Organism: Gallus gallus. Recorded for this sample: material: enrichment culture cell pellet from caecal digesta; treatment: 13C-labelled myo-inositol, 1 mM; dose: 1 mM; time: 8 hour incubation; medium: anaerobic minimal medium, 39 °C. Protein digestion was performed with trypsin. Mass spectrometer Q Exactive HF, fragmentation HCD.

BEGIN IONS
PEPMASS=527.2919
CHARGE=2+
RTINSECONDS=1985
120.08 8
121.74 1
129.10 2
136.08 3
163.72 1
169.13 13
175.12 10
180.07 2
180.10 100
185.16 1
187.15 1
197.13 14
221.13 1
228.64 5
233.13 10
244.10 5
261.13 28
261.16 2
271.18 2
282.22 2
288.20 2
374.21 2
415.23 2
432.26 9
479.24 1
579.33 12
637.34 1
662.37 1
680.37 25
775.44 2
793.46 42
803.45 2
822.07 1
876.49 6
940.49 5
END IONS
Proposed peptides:
1) IM[Oxidation]LTFGSIR, confident
Precursor mass error: +0.4 ppm
Matched intensity: 55%
Measured neutral mass: 1052.569 Da
What each peak is:
120.08 → imm. F
175.12 → y1
197.13 → b2-64
233.13 → a2
261.13 → b2
271.18 → y2-17
288.20 → y2
374.21 → b3
415.23 → y4-17
432.26 → y4
579.33 → y5
662.37 → y6-18
680.37 → y6
775.44 → y7-18
793.46 → y7
876.49 → y8-64
940.49 → y8